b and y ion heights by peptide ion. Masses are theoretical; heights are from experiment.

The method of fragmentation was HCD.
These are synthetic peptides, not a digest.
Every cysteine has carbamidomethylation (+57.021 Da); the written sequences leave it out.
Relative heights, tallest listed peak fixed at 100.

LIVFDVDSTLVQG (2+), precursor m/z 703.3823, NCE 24
204.10 100 y(2)
227.18 48 b(2)
303.17 37 y(3)
326.24 30 b(3)
1103.60 18 b(10)
1202.67 25 b(11)

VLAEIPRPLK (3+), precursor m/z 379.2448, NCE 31
147.11 4 y(1)
213.16 8 b(2)
260.20 1 y(2)
284.20 2 b(3)
305.71 7 y(5)++
357.25 5 y(3)
362.25 6 y(6)++
426.77 2 y(7)++
462.29 7 y(8)++
513.35 3 y(4)
518.83 1 y(9)++
610.40 100 y(5)
723.49 19 y(6)
852.53 16 y(7)
923.57 8 y(8)

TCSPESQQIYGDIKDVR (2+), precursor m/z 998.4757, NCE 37
175.12 15 y(1)
262.09 12 b(2)
274.19 100 y(2)
349.12 7 b(3)
389.21 9 y(3)
446.17 1 b(4)
483.26 1 y(8)++
517.31 6 y(4)
575.21 2 b(5)
630.39 32 y(5)
662.24 1 b(6)
711.37 1 y(12)++
745.42 5 y(6)
790.30 1 b(7)
802.44 22 y(7)
824.42 3 y(14)++
867.94 1 y(15)++
918.36 1 b(8)
965.51 41 y(8)
1078.59 22 y(9)
1206.65 15 y(10)
1334.71 6 y(11)
1421.74 12 y(12)
1550.78 3 y(13)
1647.83 7 y(14)
1734.87 2 y(15)

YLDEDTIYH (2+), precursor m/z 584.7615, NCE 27
156.08 28 y(1)
277.15 23 b(2)
319.14 29 y(2)
392.18 8 b(3)
432.22 4 y(3)
503.23 2 y(8)++
521.22 1 b(4)
533.27 8 y(4)
636.25 1 b(5)
648.30 12 y(5)
737.30 5 b(6)
777.34 14 y(6)
850.38 1 b(7)
892.37 100 y(7)
1005.45 19 y(8)

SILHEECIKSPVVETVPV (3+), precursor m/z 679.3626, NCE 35
118.09 1 y(1)
201.12 7 b(2)
215.14 100 y(2)
451.27 5 b(4)
580.31 6 b(5)
599.30 1 b(10)++
647.83 1 b(11)++
697.36 3 b(12)++
709.35 5 b(6)
746.90 2 b(13)++
861.94 1 y(15)++
869.38 8 b(7)
982.47 11 b(8)
1110.56 4 b(9)
1197.59 2 b(10)
1393.71 1 b(12)

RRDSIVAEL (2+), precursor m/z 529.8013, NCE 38
132.10 31 y(1)
258.14 62 b(4)++
261.14 10 y(2)
313.21 12 b(2)
314.68 48 b(5)++
332.18 6 y(3)
364.21 100 b(6)++
399.73 86 b(7)++
428.24 15 b(3)
431.25 2 y(4)
464.25 100 b(8)++
515.27 6 b(4)
628.35 20 b(5)
727.42 17 b(6)
798.46 14 b(7)
902.49 3 y(8)
927.50 6 b(8)